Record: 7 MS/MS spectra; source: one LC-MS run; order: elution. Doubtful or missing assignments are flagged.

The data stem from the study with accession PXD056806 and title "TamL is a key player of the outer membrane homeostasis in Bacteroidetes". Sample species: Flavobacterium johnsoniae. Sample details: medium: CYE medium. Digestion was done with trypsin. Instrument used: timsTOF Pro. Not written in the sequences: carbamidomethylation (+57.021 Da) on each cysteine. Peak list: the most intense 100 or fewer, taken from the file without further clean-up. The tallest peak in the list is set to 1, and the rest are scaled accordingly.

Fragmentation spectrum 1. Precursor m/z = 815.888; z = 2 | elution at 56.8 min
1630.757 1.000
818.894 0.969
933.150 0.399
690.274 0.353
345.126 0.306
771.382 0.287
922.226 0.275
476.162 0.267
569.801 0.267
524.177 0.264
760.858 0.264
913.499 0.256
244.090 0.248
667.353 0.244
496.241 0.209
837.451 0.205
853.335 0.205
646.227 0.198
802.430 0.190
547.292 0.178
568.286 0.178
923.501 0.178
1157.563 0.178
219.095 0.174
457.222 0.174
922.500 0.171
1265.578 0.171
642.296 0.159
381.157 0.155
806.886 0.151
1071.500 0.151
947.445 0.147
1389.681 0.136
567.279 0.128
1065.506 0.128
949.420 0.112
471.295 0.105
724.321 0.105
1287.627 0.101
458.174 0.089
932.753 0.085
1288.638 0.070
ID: NETEAYSGLVAAYDK (90%)
Annotated peaks:
- 496.241: y(4)+
- 567.279: y(5)+ +A
- 923.501: y(9)+
- 1157.563: y(11)+ +AY
- 244.090: b(2)+ +NE
- 690.274: b(6)-H2O+
- 806.886: precursor-H2O++
- 1630.757: precursor+

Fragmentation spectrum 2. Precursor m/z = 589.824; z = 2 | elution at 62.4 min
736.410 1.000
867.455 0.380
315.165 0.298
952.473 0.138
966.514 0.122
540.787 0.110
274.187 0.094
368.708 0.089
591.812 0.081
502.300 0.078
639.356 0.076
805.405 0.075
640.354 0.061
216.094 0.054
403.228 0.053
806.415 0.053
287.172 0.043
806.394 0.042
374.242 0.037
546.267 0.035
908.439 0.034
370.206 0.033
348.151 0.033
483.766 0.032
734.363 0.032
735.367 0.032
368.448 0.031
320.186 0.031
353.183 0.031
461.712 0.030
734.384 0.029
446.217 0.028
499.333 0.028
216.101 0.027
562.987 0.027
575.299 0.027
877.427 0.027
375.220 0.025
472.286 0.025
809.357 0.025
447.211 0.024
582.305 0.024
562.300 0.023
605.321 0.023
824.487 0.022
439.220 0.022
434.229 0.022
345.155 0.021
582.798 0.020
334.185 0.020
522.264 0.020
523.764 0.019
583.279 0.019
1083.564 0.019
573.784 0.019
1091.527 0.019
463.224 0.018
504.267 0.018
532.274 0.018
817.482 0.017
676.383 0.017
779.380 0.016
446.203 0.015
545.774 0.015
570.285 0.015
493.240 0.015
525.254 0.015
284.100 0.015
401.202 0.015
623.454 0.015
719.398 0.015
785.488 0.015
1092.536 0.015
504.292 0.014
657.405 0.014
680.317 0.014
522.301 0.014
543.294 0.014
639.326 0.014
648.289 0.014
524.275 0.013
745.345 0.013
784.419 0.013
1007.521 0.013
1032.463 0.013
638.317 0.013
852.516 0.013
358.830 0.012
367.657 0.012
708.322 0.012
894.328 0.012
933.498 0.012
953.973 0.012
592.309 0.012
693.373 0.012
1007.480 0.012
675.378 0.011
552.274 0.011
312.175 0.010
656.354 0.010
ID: LIFAETLSER (90%)
Annotated peaks:
- 504.267: y(4)+
- 605.321: y(5)+ +T
- 734.363: y(6)+ +E
- 805.405: y(7)+ +A
- 952.473: y(8)+ +F
- 374.242: b(3)+ +LIF
- 675.378: b(6)+ +AET
- 524.275: y(9)-H2O++
- 806.415: y(7)+ isotope

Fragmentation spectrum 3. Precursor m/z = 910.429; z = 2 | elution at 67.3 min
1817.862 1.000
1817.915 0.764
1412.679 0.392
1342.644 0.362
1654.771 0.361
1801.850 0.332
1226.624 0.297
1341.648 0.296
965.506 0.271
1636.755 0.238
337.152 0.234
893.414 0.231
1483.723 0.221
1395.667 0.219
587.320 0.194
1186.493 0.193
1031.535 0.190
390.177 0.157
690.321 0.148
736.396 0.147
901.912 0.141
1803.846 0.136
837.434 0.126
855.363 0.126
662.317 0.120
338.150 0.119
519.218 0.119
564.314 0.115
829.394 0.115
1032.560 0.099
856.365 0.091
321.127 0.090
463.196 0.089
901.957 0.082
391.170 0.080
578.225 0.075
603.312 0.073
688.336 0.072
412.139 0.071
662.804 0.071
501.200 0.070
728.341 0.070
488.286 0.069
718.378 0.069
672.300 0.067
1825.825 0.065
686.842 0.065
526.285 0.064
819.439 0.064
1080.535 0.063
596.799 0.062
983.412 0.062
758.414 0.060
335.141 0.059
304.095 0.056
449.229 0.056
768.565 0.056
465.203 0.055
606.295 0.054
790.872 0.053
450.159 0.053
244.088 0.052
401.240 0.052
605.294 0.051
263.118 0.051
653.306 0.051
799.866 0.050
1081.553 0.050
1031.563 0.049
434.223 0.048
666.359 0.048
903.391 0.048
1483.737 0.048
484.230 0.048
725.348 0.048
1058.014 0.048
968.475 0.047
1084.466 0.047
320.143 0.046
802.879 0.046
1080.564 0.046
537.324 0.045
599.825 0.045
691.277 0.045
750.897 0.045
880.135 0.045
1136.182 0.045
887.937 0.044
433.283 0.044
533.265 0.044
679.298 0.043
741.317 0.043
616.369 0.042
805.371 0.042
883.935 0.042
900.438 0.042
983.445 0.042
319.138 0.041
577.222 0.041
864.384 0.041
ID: EALLHTATQNFDAANGF (99%)
Annotated peaks:
- 337.152: y(3)+ +NGF
- 741.317: y(7)+
- 855.363: y(8)+ +N
- 983.412: y(9)+ +Q
- 1084.466: y(10)+ +T
- 564.314: b(5)+
- 736.396: b(7)+ +TA
- 837.434: b(8)+ +T
- 965.506: b(9)+ +Q
- 1226.624: b(11)+ +NF
- 1341.648: b(12)+ +D
- 1412.679: b(13)+ +A
- 1483.723: b(14)+ +A
- 1654.771: b(16)+ +NG
- 319.138: y(3)-H2O+
- 390.177: y(4)-H2O+
- 577.222: y(6)-NH3+
- 718.378: b(7)-H2O+
- 819.439: b(8)-H2O+
- 605.294: b(11)-NH3++
- 662.317: b(12)-H2O++
- 662.804: b(12)-NH3++
- 1395.667: b(13)-NH3+
- 790.872: b(15)-NH3++
- 1636.755: b(16)-H2O+
- 901.912: precursor-NH3++
- 856.365: y(8)+ isotope
- 1342.644: b(12)+ isotope

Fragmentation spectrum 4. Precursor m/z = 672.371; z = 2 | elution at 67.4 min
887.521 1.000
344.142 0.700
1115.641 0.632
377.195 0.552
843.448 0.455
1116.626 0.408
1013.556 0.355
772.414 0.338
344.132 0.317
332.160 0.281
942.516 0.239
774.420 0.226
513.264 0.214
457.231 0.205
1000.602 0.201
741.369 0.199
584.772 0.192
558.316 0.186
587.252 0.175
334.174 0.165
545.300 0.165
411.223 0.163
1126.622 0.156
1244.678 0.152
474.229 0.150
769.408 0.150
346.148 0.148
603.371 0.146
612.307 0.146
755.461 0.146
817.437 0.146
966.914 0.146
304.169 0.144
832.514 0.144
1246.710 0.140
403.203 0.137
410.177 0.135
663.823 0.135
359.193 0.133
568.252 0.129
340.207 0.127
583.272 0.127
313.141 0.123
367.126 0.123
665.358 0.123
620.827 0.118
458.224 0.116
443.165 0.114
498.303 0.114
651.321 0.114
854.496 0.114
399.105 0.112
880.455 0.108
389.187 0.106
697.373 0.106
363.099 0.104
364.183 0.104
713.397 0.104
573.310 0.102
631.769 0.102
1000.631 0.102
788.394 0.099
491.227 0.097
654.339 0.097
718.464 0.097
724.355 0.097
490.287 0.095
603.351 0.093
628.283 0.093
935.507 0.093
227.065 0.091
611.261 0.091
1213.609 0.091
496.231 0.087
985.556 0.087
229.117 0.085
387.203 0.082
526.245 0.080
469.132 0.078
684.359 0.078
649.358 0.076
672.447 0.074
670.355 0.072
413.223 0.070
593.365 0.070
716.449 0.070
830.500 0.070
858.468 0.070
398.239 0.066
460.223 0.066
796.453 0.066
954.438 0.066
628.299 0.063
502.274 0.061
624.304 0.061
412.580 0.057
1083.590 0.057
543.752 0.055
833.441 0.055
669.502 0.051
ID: VEDIGNILIETK (99%)
Annotated peaks:
- 377.195: y(3)+ +ETK
- 490.287: y(4)+ +I
- 603.371: y(5)+ +L
- 716.449: y(6)+ +I
- 830.500: y(7)+ +N
- 887.521: y(8)+ +G
- 1000.602: y(9)+ +I
- 1115.641: y(10)+ +D
- 558.316: y(10)++
- 1244.678: y(11)+ +E
- 229.117: b(2)+ +VE
- 344.142: b(3)+ +D
- 457.231: b(4)+ +I
- 628.299: b(6)+ +GN
- 741.369: b(7)+ +I
- 359.193: y(3)-H2O+
- 496.231: b(5)-H2O+
- 611.261: b(6)-NH3+
- 724.355: b(7)-NH3+
- 398.239: internal IGNI

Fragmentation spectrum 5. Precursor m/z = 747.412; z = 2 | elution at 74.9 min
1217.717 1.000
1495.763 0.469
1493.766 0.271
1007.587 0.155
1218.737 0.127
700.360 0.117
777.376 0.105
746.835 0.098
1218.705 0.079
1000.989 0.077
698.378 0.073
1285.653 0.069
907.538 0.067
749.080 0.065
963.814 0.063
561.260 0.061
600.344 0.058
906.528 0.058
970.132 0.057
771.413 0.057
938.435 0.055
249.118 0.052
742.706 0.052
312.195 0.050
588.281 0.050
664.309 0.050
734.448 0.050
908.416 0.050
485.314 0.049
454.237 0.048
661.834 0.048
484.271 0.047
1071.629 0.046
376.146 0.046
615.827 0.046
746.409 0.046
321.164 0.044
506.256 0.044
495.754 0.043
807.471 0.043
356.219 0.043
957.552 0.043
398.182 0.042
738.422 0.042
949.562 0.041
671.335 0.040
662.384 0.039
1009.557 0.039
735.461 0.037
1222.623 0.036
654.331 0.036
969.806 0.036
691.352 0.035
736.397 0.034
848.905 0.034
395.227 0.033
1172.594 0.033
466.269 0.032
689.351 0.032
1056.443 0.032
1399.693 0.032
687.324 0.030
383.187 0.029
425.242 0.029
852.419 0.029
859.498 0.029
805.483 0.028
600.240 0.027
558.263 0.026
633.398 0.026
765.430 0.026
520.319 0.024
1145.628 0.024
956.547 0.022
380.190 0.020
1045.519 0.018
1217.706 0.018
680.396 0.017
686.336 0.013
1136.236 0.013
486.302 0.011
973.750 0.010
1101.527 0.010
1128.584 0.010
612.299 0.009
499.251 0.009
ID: FEPITTATLYLPK (99%)
Annotated peaks:
- 520.319: y(4)+
- 633.398: y(5)+ +L
- 734.448: y(6)+ +T
- 805.483: y(7)+ +A
- 906.528: y(8)+ +T
- 1007.587: y(9)+ +T
- 1217.717: y(11)+ +PI
- 689.351: b(6)+
- 671.335: b(6)-H2O+
- 312.195: internal PIT

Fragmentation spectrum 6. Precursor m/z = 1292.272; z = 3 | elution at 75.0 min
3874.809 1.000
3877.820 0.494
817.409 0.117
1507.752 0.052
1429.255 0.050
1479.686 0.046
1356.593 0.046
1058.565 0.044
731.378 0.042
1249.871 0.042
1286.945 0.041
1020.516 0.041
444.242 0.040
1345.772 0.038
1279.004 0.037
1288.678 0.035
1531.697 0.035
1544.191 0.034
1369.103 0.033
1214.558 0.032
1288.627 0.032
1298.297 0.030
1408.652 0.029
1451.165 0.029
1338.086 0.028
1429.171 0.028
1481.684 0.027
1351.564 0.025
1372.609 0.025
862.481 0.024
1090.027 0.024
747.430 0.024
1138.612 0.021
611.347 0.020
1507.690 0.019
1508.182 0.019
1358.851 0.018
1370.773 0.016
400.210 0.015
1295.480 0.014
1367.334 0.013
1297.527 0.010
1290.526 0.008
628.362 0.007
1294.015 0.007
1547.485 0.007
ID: TTLQALYAIYDNCNSLHTNAYDEAITTPTEESVR (60%) / something unlisted (40%)
Annotated peaks:
- 817.409: y(7)+
- 1369.103: y(24)++
- 444.242: b(4)+
- 628.362: b(6)+ +AL
- 862.481: b(8)+ +YA
- 1138.612: b(10)+ +IY
- 1214.558: b(21)++
- 611.347: b(6)-NH3+
- 3874.809: precursor+

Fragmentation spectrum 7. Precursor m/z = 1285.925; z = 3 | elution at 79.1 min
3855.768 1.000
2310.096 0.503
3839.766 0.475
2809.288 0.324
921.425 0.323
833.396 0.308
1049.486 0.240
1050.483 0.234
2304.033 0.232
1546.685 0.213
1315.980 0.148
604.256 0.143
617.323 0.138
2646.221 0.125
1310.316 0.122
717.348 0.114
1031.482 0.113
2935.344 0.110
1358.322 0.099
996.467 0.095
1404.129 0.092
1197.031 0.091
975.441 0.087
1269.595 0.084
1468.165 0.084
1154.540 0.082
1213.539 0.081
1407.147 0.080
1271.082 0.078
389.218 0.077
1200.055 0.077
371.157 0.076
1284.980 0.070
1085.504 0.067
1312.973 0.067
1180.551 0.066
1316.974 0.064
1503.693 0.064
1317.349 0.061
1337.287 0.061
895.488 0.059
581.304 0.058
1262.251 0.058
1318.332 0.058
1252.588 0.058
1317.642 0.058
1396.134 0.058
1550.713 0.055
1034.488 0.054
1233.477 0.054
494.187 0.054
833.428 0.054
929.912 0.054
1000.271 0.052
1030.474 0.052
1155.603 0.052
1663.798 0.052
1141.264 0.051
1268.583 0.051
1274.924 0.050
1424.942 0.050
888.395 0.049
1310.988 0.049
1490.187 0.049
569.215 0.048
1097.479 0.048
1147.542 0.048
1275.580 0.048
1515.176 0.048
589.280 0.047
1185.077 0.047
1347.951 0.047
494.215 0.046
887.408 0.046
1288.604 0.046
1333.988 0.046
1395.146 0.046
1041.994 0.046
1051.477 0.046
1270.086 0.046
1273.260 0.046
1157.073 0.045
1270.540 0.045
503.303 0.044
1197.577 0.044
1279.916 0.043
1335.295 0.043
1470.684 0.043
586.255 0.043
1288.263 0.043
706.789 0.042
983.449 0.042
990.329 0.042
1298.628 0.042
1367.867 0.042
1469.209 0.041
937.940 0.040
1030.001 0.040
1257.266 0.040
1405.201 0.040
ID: QSTESALGFQPTAFSSGTWVNLGNYDTYTDDLQNK (90%)
Annotated peaks:
- 389.218: y(3)+ +QNK
- 617.323: y(5)+ +DL
- 833.396: y(7)+ +TD
- 996.467: y(8)+ +Y
- 1546.685: y(13)+
- 887.408: y(15)++ +NL
- 2304.033: y(20)+
- 1269.595: y(22)++ +FS
- 1404.129: y(25)++ +PTA
- 2935.344: y(26)+ +Q
- 1468.165: y(26)++
- 604.256: b(6)+
- 717.348: b(7)+ +L
- 921.425: b(9)+ +GF
- 1049.486: b(10)+ +Q
- 2310.096: b(22)+
- 1395.146: y(25)-H2O++
- 586.255: b(6)-H2O+
- 1031.482: b(10)-H2O+
- 1279.916: precursor-H2O+++
- 3855.768: precursor+
- 494.187: internal NYDT
- 1050.483: b(10)+ isotope
- 1051.477: b(10)+ 2nd isotope
- 1270.086: y(22)++ isotope